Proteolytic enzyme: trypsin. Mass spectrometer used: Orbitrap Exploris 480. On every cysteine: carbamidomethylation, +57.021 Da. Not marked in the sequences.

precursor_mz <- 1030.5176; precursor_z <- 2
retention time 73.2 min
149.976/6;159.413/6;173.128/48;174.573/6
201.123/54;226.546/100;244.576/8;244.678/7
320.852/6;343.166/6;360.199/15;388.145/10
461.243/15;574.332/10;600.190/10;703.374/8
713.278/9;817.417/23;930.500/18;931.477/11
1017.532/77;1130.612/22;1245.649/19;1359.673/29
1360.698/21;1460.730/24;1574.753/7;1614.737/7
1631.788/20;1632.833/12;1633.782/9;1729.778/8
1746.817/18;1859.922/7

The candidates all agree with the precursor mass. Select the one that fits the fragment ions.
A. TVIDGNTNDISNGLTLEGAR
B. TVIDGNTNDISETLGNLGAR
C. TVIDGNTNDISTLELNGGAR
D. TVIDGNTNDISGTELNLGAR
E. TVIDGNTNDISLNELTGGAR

Chosen: E (TVIDGNTNDISLNELTGGAR). Looking at matched b and y ions, we get 11 for A, 11 for B, 12 for C, 11 for D and 16 for E.

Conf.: 99%
What each peak is:
y4	360.199
y5	461.243
y6	574.332
y7	703.374
y8	817.417
y9	930.500
y10	1017.532
y11	1130.612
y12	1245.649
y13	1359.673
y14	1460.730
y15	1574.753
y16	1631.788
y17	1746.817
y18	1859.922
b2	201.123
y4-NH3	343.166
y17-NH3	1729.778
a2	173.128
internal-DGNT	388.145